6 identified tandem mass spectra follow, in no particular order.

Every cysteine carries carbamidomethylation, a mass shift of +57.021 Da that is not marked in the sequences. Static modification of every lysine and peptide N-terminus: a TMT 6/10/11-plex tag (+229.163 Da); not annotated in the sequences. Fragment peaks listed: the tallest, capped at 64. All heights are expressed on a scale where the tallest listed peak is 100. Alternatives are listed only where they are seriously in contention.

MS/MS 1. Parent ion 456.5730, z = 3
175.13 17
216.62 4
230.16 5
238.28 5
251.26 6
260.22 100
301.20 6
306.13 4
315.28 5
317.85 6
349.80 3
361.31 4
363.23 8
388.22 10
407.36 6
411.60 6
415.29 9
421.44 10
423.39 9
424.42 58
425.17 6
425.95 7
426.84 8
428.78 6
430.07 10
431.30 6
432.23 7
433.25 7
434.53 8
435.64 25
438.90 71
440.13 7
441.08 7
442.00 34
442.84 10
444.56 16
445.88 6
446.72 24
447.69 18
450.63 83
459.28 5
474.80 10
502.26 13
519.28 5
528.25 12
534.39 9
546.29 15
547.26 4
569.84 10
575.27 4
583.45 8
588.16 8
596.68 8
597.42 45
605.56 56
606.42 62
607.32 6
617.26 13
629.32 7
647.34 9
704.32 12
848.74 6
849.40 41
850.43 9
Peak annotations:
ion	m/z
y1	175.13
y3	432.23
y4^2+	260.22
y5^2+	317.85
y6^2+	361.31
y7^2+	411.60
y10^2+	534.39
b1	301.20
b2	388.22
b3	459.28
b4	546.29
b5	647.34
b7	849.40
b7^2+	425.17
b10^2+	597.42
y3-NH3	415.29
y4-NH3	502.26
y5-NH3	617.26
y6-NH3	704.32
b4-H2O	528.25
b5-H2O	629.32
p-H2O^3+	450.63
b4 isotope	547.26
b7 isotope	850.43
Assignment: ASASTSDSTRR (confidence 0.99)
Species: Rattus norvegicus
Residues whose order the peaks leave open: T9-R10

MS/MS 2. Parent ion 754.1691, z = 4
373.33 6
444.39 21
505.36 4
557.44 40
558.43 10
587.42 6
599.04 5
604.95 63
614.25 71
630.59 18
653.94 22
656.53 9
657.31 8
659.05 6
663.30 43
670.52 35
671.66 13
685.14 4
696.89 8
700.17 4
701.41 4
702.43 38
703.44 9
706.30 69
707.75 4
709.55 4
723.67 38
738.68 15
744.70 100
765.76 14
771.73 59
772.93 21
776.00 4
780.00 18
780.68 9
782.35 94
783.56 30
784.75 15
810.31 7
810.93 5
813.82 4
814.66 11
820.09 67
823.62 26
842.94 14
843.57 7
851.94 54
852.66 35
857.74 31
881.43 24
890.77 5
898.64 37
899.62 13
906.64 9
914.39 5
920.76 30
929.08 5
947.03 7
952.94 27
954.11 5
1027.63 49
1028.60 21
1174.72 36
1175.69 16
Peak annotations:
ion	m/z
y3	373.33
y4	444.39
y5	557.44
y6	670.52
y7	783.56
y8	898.64
y9	1027.63
y10	1174.72
y11^2+	656.53
y12^2+	685.14
y19^3+	771.73
b3	587.42
b4	702.43
b7^2+	630.59
b8^2+	659.05
b9^2+	723.67
b10^2+	780.00
b11^2+	823.62
b12^2+	851.94
b13^2+	920.76
b13^3+	614.25
b14^3+	663.30
b15^3+	706.30
b16^3+	744.70
b17^3+	782.35
b18^3+	820.09
b19^3+	857.74
b20^3+	881.43
y14-H2O^2+	776.00
b11-H2O^2+	814.66
b12-H2O^2+	842.94
y5 isotope	558.43
y6 isotope	671.66
b4 isotope	703.44
y7 isotope	784.75
y8 isotope	899.62
y9 isotope	1028.60
y10 isotope	1175.69
Assignment: DIEDSIKGELSGHFEDLLLAVVR (confidence 0.99)
Species: Rattus norvegicus
Residues whose order the peaks leave open: D1-E3, S5-K7, V21-R23

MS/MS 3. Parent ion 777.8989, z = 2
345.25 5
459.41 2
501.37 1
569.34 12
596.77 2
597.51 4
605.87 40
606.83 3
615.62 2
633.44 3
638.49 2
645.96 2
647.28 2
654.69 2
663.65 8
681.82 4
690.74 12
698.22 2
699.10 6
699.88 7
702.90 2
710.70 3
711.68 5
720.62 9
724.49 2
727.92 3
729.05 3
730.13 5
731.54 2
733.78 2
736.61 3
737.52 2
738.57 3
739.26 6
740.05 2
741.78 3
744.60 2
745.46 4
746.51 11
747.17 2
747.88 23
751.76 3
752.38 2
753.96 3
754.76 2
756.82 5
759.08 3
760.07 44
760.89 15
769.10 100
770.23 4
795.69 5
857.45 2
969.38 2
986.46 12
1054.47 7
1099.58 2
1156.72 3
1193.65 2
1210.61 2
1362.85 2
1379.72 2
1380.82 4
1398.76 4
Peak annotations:
ion	m/z
y5	569.34
y6	698.22
y9	1054.47
y10	1210.61
y10^2+	605.87
b1	345.25
b5	857.45
b6	986.46
b7	1099.58
b8	1156.72
b10	1380.82
b10^2+	690.74
p-H2O^2+	769.10
Assignment: DRNQNELGHSR (confidence 0.99)
Species: Rattus norvegicus
Residues whose order the peaks leave open: N3-N5, H9-S10

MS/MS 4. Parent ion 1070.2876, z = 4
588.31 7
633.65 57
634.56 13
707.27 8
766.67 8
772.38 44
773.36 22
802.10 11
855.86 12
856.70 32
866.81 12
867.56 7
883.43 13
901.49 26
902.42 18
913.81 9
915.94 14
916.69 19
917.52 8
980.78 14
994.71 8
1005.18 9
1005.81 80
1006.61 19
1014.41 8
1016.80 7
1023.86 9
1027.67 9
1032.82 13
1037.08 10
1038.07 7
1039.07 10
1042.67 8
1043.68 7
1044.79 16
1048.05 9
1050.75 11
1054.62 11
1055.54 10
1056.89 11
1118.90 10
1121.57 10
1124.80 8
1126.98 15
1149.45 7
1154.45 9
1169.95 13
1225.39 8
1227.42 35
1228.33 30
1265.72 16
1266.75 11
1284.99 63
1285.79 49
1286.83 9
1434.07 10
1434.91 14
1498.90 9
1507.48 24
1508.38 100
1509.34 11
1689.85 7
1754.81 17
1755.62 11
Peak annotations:
ion	m/z
y3	588.31
y5	772.38
y6	901.49
y7	1014.41
y10	1265.72
y10^2+	633.65
y11^2+	707.27
b11^2+	766.67
b12^2+	802.10
b13^2+	866.81
b14^2+	915.94
b15^2+	980.78
b16^2+	1044.79
b19^2+	1227.42
b20^2+	1284.99
b23^2+	1434.07
b24^2+	1507.48
y6-H2O	883.43
y8-NH3	1054.62
y5 isotope	773.36
y6 isotope	902.42
y10 isotope	1266.75
Assignment: LVLNRNPANYFAEVEQM(ox)AFDPSNM(ox)PPGIEPSPDK (confidence 0.90)
Species: Rattus norvegicus
Residues whose order the peaks leave open: L1-F11, M17-F19, P21-N23, P25-G27, P30-S31, P32-K34

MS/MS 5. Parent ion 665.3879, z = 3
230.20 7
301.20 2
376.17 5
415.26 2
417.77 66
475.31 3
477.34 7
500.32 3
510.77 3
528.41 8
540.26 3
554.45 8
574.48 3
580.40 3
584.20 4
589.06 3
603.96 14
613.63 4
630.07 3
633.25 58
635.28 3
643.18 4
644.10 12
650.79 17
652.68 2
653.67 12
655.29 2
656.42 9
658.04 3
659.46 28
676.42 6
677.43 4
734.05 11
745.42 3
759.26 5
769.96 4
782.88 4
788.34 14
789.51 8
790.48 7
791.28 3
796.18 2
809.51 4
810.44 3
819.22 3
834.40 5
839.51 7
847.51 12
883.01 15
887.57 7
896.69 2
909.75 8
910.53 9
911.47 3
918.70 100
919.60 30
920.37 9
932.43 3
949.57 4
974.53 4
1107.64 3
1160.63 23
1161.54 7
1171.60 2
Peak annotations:
ion	m/z
y2	477.34
y3^2+	417.77
y4	949.57
y4^2+	475.31
y6	1107.64
y6^2+	554.45
y7^2+	603.96
y9^2+	734.05
y11^2+	847.51
b1	301.20
b2	415.26
b3	528.41
b4	659.46
b5	788.34
b6	887.57
b7	974.53
b9	1160.63
a3	500.32
b5 isotope	789.51
b9 isotope	1161.54
Assignment: ANLMEVSADKTK (confidence 0.99)
Species: Rattus norvegicus
Residues whose order the peaks leave open: T11-K12

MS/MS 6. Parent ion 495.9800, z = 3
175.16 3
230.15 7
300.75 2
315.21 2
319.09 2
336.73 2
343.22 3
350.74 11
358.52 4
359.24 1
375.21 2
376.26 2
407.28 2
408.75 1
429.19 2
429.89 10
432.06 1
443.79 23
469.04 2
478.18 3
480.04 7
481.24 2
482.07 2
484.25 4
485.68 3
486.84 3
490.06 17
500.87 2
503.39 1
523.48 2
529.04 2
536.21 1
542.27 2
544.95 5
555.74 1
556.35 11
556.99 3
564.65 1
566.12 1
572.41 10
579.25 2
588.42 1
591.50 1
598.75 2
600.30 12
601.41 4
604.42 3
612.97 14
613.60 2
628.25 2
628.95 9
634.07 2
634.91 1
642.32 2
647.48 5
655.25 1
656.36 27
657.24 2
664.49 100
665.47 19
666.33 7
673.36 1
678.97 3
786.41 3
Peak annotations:
ion	m/z
y1	175.16
y3	375.21
y5	600.30
y6	786.41
y7^2+	572.41
b1	343.22
b2^2+	350.74
b3^2+	443.79
b5^2+	556.35
b6^2+	612.97
b7^2+	656.36
p-H2O^3+	490.06
y5 isotope	601.41
Assignment: LKWPQLSR (confidence 0.99)
Species: Rattus norvegicus
Residues whose order the peaks leave open: P4-Q5

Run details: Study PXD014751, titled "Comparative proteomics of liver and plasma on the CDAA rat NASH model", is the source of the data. Sample: Rattus norvegicus. The digestion used trypsin. Mass spectrometer: Orbitrap Fusion Lumos. Fragmentation method: CID. MS2 resolution: low (0.5 m/z tolerance).